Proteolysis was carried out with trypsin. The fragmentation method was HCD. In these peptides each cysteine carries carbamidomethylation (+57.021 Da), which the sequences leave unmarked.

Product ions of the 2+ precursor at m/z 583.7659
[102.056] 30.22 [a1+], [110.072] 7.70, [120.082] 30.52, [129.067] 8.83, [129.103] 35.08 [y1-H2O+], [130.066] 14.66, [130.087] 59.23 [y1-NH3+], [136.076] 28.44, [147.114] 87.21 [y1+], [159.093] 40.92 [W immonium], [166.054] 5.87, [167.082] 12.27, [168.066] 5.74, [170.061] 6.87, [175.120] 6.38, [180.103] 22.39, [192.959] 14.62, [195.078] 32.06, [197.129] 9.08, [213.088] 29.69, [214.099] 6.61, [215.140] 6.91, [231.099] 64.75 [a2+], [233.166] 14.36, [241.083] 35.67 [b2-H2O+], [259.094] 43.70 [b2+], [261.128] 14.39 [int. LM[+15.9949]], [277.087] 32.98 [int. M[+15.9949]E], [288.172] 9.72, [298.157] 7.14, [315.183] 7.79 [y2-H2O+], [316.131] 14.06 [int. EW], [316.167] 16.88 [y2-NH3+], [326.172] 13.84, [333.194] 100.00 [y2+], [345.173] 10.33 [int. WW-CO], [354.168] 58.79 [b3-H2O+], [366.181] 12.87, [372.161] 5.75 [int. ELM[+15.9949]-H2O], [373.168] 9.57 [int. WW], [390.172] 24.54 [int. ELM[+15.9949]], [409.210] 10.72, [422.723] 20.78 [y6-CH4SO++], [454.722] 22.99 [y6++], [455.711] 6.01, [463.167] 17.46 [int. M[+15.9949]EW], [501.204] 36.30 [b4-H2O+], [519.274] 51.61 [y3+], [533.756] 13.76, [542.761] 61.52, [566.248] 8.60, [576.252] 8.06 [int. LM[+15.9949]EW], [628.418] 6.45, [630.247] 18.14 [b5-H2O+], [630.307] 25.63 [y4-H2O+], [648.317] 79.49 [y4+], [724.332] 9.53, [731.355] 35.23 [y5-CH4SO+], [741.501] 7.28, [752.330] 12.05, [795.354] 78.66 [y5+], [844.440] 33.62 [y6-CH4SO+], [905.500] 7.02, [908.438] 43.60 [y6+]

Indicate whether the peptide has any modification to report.
Yes, it carries oxidation on M4.

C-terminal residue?
Residue: lysine (K).

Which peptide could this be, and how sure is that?
* EELM[+15.9949]EWWK [near certain, 99%]

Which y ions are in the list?
y1, y2, y3, y4, y5 and y6.

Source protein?
Carboxypeptidase E (CPE, P16870), residues 461 to 468.

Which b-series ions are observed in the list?
b2.

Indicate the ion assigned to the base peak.
That peak, m/z 333.194, is y2+: the last 2 residues (WK), charge 1+.